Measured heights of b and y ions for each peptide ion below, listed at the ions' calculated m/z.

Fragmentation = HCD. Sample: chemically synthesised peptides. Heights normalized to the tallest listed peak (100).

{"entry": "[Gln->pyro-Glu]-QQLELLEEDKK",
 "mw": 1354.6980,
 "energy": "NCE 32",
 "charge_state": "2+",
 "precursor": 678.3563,
 "peakList": [[353.182, 100, "b3"], [761.404, 87, "y6"], [482.225, 82, "b4"], [874.488, 77, "y7"], [240.098, 67, "b2"], [648.320, 60, "y5"], [275.208, 44, "y2"], [1003.531, 42, "y8"], [595.309, 28, "b5"], [519.277, 27, "y4"], [558.811, 19, "y9^2"], [390.235, 17, "y3"], [147.113, 12, "y1"], [1116.615, 12, "y9"], [502.269, 8, "y8^2"], [708.393, 6, "b6"], [437.748, 4, "y7^2"], [837.435, 1, "b7"]]}

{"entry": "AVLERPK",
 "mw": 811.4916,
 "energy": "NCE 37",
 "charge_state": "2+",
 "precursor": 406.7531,
 "peakList": [[642.393, 100, "y5"], [529.309, 39, "y4"], [171.113, 19, "b2"], [244.166, 15, "y2"], [400.267, 13, "y3"], [371.235, 6, "y6^2"], [741.462, 6, "y6"], [147.113, 3, "y1"], [321.700, 3, "y5^2"]]}

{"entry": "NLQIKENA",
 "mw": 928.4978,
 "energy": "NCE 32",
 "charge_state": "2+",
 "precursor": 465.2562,
 "peakList": [[461.235, 100, "y4"], [574.320, 76, "y5"], [228.134, 48, "b2"], [702.378, 44, "y6"], [356.193, 42, "b3"], [333.140, 13, "y3"], [204.098, 10, "y2"], [726.414, 10, "b6"], [815.462, 4, "y7"]]}

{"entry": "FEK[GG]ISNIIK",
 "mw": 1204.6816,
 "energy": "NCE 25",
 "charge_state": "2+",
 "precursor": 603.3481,
 "peakList": [[465.293, 100, "y7^2"], [929.578, 93, "y7"], [687.440, 82, "y6"], [574.356, 80, "y5"], [147.113, 58, "y1"], [946.499, 55, "b7"], [519.256, 52, "b3"], [1059.583, 47, "b8"], [277.118, 43, "b2"], [260.197, 36, "y2"], [632.340, 31, "b4"], [529.814, 30, "y8^2"], [833.415, 24, "b6"], [1058.620, 11, "y8"], [487.324, 10, "y4"], [719.372, 9, "b5"], [373.281, 7, "y3"], [473.753, 6, "b7^2"]]}

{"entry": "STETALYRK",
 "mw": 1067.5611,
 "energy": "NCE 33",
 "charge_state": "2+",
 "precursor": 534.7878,
 "peakList": [[751.446, 100, "y6"], [880.489, 77, "y7"], [650.398, 71, "y5"], [579.361, 51, "y4"], [189.087, 36, "b2"], [466.277, 35, "y3"], [440.748, 13, "y7^2"], [491.272, 12, "y8^2"], [376.227, 9, "y6^2"], [147.113, 8, "y1"], [303.214, 8, "y2"], [318.130, 7, "b3"], [419.177, 6, "b4"], [325.703, 4, "y5^2"], [290.184, 3, "y4^2"], [490.214, 3, "b5"], [922.463, 3, "b8"], [981.536, 3, "y8"], [461.735, 1, "b8^2"]]}

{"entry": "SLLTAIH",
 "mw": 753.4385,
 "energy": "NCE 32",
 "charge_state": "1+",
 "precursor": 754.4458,
 "peakList": [[156.077, 100, "y1"], [269.161, 52, "y2"], [486.292, 43, "b5"], [201.123, 25, "b2"], [441.246, 22, "y4"], [340.198, 21, "y3"], [415.255, 20, "b4"], [314.207, 18, "b3"], [554.330, 13, "y5"], [599.376, 9, "b6"]]}

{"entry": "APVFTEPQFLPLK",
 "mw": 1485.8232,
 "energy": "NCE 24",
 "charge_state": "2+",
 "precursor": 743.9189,
 "peakList": [[842.513, 100, "y7"], [1219.672, 85, "y10"], [1072.604, 78, "y9"], [357.250, 69, "y3"], [708.400, 63, "y12^2"], [268.166, 47, "b3"], [645.324, 40, "b6"], [971.556, 36, "y8"], [169.097, 34, "b2"], [415.234, 32, "b4"], [1130.588, 32, "b10"], [1318.741, 29, "y11"], [516.282, 16, "b5"], [470.334, 13, "y4"], [147.113, 8, "y1"], [1017.504, 8, "b9"], [659.874, 7, "y11^2"], [610.340, 6, "y10^2"], [1340.725, 4, "b12"], [617.402, 3, "y5"], [870.436, 3, "b8"], [260.197, 2, "y2"], [421.760, 2, "y7^2"], [486.282, 2, "y8^2"], [745.461, 2, "y6"]]}

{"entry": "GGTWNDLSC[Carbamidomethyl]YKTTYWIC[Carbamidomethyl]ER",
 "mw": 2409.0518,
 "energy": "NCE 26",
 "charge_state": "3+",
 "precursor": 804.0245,
 "peakList": [[1004.948, 100, "y15^2"], [833.871, 53, "y12^2"], [947.927, 52, "y14^2"], [890.413, 35, "y13^2"], [763.356, 33, "y5"], [1097.988, 31, "y16^2"], [926.419, 25, "y6"], [577.276, 18, "y4"], [790.355, 14, "y11^2"], [1128.514, 14, "y8"], [464.192, 13, "y3"], [1027.467, 12, "y7"], [216.098, 8, "b3"], [628.808, 8, "y9^2"], [710.340, 5, "y10^2"], [175.119, 4, "y1"], [382.181, 4, "y5^2"], [402.177, 2, "b4"], [463.713, 2, "y6^2"], [631.247, 2, "b6"], [744.331, 2, "b7"], [516.220, 1, "b5"]]}

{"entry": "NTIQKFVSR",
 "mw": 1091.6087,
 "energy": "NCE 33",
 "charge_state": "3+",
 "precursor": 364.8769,
 "peakList": [[508.288, 100, "y4"], [361.219, 78, "y3"], [262.151, 69, "y2"], [175.119, 49, "y1"], [636.383, 42, "y5"], [764.441, 21, "y6"], [216.098, 7, "b2"], [318.695, 6, "y5^2"], [382.724, 3, "y6^2"], [254.648, 2, "y4^2"], [439.266, 2, "y7^2"]]}

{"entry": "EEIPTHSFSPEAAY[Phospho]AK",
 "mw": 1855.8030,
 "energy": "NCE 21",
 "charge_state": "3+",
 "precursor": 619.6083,
 "peakList": [[415.178, 100, "y7^2"], [743.324, 90, "y13^2"], [603.254, 23, "y5"], [799.866, 22, "y14^2"], [829.349, 21, "y7"], [259.092, 16, "b2"], [458.694, 14, "y8^2"], [532.217, 14, "y4"], [354.172, 11, "b6^2"], [1028.468, 8, "b9"], [732.296, 7, "y6"], [372.177, 6, "b3"], [461.180, 6, "y3"], [302.131, 4, "y5^2"], [916.381, 4, "y8"], [514.738, 3, "b9^2"], [694.798, 3, "y12^2"], [563.264, 2, "b10^2"], [627.786, 2, "b11^2"], [644.274, 2, "y11^2"], [663.304, 2, "b12^2"], [941.436, 2, "b8"], [218.150, 1, "y2"], [570.277, 1, "b5"], [864.387, 1, "y15^2"]]}

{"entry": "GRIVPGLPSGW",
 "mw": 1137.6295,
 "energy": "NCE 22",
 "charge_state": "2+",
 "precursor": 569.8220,
 "peakList": [[693.441, 100, "b7"], [446.203, 97, "y4"], [426.282, 54, "b4"], [713.362, 42, "y7"], [934.547, 15, "b10"], [262.119, 14, "y2"], [205.097, 12, "y1"], [877.525, 11, "b9"], [395.750, 5, "b8^2"], [347.224, 2, "b7^2"], [349.151, 2, "y3"], [439.266, 2, "b9^2"], [467.777, 2, "b10^2"], [580.357, 2, "b6"], [523.335, 1, "b5"], [559.287, 1, "y5"]]}